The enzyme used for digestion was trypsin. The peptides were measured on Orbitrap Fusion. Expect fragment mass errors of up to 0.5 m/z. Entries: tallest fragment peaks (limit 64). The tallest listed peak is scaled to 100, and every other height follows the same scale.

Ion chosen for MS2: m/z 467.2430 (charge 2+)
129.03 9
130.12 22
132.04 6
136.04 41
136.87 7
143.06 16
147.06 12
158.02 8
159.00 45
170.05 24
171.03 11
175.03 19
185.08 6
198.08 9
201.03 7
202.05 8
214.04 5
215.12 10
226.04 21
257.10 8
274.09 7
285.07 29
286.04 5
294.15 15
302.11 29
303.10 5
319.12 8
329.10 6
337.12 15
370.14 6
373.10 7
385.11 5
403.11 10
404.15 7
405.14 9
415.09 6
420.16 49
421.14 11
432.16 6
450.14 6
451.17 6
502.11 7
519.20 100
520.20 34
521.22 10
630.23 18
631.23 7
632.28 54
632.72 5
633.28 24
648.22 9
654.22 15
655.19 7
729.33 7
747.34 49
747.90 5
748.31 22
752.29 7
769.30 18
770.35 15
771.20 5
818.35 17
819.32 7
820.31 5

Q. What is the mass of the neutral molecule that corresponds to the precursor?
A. The calculation (m/z − 1.00728) × 2 returns 932.471 Da.

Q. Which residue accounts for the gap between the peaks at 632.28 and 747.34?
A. A difference of 115.06 is observed; it matches aspartate (D), residue mass 115.03.

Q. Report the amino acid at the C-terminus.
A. The residue is arginine (R).

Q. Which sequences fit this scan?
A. WDLVTSGR (99%)

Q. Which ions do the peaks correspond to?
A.
y(1)-NH3+ 158.02
y(1)+ 175.03
y(2)-H2O+ 214.04
y(2)-NH3+ 215.12
a(2)+ 274.09
b(2)+ or y(3)-NH3+ 302.11
y(3)+ 319.12
y(4)-NH3+ 403.11
b(3)+ 415.09
y(4)+ 420.16
y(4)+ isotope 421.14
y(5)-NH3+ 502.11
y(5)+ 519.20
y(5)+ isotope 520.20
y(6)+ 632.28
y(7)-H2O+ 729.33
y(7)+ 747.34

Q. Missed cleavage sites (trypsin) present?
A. Missed cleavages: none.